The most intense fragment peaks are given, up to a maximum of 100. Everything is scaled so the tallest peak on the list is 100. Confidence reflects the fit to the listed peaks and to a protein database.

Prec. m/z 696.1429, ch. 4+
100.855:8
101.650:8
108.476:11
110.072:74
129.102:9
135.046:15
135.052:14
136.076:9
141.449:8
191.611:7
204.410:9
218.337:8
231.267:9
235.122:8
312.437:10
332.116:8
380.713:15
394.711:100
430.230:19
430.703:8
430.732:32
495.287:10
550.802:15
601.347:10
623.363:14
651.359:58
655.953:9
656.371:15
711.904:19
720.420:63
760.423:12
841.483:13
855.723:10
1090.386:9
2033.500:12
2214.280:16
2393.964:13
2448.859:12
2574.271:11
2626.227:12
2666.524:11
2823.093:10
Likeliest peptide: (+42.01)-AGARPGVHALQLEPPTVVETLRRGSK [weak, 60%]
Measured neutral mass: 2780.542 Da
Marked peaks:
623.363 → y11++
720.420 → y13++
841.483 → y15++
651.359 → b7
394.711 → b8++
430.230 → b9++
550.802 → b11++
129.102 → y1-H2O
711.904 → y13-NH3++
110.072 → Imm-H

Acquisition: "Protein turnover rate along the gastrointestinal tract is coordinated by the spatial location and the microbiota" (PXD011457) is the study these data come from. Species sampled: Mus musculus. The sample: fraction: SAX fraction pH 11. enzyme=trypsin. The peptide ions were fragmented by HCD.